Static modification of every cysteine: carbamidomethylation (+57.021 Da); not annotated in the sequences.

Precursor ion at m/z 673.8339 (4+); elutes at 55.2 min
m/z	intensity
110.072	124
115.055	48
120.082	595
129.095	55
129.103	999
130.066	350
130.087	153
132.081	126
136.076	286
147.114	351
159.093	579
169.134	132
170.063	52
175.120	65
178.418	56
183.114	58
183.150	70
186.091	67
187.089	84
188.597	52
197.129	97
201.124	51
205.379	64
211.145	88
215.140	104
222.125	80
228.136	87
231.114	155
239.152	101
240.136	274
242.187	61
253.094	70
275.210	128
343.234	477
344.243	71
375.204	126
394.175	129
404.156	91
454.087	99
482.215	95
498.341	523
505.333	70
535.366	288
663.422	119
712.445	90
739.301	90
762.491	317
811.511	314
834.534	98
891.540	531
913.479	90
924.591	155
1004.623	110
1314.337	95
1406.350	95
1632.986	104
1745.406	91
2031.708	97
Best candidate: QKMEEMQQHNMSWIEVQFLKK (confidence 0.90)
Modified residues: none | Formula: C118H186N32O34S3 | Calculated monoisotopic mass: 2691.2971 Da | Mass error: +3.5 ppm | Intensity explained: 48% | Protein match: E3 ubiquitin-protein ligase ARIH1 (ARIH1, Q9Y4X5) | Organism: Homo sapiens | Observed mass: 2691.306 Da
Labelled peaks:
129.10  y1-H2O
120.08  imm F
159.09  imm W
891.54  y7
147.11  y1
762.49  y6
535.37  y4
240.14  b2-NH3
130.09  y1-NH3
275.21  y2
375.20  VQF internal
110.07  imm H
663.42  y5
1004.62  y8
239.15  b2-H2O
186.09  b3-NH3 2+

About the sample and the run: Origin (species): Homo sapiens. The digestion used trypsin. Fragment ions were generated by HCD.